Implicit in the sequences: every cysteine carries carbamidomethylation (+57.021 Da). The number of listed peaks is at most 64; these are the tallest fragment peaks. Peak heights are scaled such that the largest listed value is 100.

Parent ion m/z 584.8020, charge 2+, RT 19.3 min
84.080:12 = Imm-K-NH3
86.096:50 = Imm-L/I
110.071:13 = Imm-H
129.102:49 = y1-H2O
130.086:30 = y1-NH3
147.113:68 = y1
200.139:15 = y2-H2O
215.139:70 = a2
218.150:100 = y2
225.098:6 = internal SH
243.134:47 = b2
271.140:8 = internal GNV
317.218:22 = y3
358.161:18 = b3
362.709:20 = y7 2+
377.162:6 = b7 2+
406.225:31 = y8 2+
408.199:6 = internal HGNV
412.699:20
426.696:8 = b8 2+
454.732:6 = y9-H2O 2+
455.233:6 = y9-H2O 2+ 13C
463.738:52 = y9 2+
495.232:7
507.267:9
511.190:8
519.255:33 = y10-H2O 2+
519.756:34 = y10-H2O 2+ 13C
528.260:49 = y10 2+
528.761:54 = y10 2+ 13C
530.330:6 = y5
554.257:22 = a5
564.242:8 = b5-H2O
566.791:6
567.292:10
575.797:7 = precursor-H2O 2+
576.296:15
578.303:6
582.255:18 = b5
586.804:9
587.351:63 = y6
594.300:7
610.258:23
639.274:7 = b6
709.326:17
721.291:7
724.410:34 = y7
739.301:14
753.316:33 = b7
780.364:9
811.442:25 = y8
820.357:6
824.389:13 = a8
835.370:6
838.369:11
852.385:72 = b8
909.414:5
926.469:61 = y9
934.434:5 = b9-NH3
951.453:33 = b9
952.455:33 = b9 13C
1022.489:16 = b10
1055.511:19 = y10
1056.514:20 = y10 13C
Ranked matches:
#1 IEDSHGNVVAK, probability 99%
Modified residues: none; Elemental formula: C49H81N15O18; Matched intensity: 87%; Neutral mass: 1167.589 Da

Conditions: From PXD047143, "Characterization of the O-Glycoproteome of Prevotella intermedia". The analysed material came from Prevotella intermedia ATCC 25611 = DSM 20706. Recorded for this sample: strain: ATCC 25611. Proteolytic enzyme: trypsin. Instrument | Orbitrap Fusion Lumos.